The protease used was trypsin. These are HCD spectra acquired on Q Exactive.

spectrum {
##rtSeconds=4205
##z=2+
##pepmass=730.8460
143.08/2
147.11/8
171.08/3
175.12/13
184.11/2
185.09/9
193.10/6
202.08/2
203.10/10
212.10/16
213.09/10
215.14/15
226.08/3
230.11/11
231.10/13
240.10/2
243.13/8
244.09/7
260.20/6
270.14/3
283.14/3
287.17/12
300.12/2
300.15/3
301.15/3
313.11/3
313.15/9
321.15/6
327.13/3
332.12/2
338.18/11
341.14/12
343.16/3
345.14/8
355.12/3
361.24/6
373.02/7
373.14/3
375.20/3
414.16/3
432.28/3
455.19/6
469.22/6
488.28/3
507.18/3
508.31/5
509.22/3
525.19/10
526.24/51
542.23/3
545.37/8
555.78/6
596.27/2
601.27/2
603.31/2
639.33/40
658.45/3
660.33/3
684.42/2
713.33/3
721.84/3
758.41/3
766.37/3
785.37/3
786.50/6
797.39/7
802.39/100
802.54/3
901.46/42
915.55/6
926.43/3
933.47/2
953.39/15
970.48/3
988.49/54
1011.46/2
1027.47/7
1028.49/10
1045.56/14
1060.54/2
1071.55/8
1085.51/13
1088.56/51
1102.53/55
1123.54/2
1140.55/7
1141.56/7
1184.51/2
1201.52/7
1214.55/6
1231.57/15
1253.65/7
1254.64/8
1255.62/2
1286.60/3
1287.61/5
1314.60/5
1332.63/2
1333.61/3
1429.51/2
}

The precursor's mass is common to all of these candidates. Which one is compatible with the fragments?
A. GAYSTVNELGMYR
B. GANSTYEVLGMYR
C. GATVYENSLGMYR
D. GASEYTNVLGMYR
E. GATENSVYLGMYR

Choice E, GATENSVYLGMYR. Matched fragment ions of the b and y series: 7 for A, 7 for B, 9 for C, 8 for D and 12 for E.

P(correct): 99%
Fragment matches: y1+ 175.12, y2+ 338.18, y3+ 469.22, y4+ 526.24, y5+ 639.33, y6+ 802.39, y7+ 901.46, y8+ 988.49, y9+ 1102.53, y10+ 1231.57, y11+ 1332.63, b3+ 230.11, y2-NH3+ 321.15, y4-NH3+ 509.22, y6-NH3+ 785.37, y8-H2O+ 970.48, y9-NH3+ 1085.51, y10-NH3+ 1214.55, y11-H2O+ 1314.60, b3-H2O+ 212.10, b4-H2O+ 341.14, b5-H2O+ 455.19, b6-H2O+ 542.23, parent-H2O++ 721.84, NS internal 202.08, TE-CO internal 203.10, TE-H2O internal 213.09, EN-H2O internal 226.08, TE internal 231.10, EN internal 244.09, TEN-H2O internal 327.13, TEN internal 345.14